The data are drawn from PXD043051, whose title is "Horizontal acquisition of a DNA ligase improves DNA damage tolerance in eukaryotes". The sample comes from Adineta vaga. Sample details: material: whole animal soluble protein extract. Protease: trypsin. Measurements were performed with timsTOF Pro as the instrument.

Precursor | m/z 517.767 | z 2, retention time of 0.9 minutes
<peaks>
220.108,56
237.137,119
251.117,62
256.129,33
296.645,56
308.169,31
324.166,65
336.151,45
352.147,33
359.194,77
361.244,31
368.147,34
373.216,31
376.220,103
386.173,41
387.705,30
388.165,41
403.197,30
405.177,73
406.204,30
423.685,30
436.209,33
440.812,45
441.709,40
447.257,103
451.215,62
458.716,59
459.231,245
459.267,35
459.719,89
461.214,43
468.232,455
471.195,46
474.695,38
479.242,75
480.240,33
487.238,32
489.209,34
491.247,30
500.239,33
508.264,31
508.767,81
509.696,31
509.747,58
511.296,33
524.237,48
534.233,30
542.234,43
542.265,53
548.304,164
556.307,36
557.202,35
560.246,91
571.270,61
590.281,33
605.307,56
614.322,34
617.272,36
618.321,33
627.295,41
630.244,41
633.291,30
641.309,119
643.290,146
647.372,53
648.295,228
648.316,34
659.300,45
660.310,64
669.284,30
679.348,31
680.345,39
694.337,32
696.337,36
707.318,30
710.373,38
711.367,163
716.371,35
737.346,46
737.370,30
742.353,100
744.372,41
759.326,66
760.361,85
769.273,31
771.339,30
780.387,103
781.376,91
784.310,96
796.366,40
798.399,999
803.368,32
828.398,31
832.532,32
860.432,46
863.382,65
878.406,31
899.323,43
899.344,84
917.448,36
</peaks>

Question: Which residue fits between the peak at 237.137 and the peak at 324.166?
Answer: The gap is 87.029, which matches serine (S), residue mass 87.032.

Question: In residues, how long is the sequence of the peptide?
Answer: The peptide has 9 residues.

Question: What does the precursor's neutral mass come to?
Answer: Computed: 1033.519 Da. Method: (m/z − 1.00728) × 2.

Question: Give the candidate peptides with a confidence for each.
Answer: VHSYTATQK
Confidence: 0.99
Could also be: none

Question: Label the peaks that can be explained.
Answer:
376.220  y3
447.257  y4
548.304  y5
711.367  y6
798.399  y7
468.232  y8 2+
237.137  b2
324.166  b3
760.361  b7
359.194  y3-NH3
694.337  y6-NH3
780.387  y7-H2O
781.376  y7-NH3
917.448  y8-H2O
459.231  y8-H2O 2+
459.719  y8-NH3 2+
641.309  b6-H2O
742.353  b7-H2O
508.767  precursor-H2O 2+
352.147  internal SYT
388.165  internal HSY
489.209  internal HSYT

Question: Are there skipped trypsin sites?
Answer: Zero.